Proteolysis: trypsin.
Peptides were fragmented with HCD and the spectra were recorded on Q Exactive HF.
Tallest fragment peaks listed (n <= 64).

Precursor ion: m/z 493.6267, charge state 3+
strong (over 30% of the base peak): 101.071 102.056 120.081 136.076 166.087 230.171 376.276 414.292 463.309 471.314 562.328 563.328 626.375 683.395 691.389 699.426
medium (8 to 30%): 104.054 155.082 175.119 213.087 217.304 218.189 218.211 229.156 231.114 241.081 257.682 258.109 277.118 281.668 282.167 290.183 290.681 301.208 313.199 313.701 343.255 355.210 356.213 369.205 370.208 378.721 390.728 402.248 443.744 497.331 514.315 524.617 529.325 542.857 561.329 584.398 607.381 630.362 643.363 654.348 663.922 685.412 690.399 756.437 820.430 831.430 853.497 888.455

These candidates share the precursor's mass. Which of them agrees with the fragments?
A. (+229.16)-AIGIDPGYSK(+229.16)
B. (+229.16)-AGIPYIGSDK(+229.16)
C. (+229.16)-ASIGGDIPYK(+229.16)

Candidate A.

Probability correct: 0.99
Identified fragments:
136.076  imm(Y)
230.171  tag ion
301.208  b_1
376.276  y_1
390.728  y_5²⁺
414.292  b_2
463.309  y_2
471.314  b_3
584.398  b_4
626.375  y_3
683.395  y_4
699.426  b_5
853.497  b_7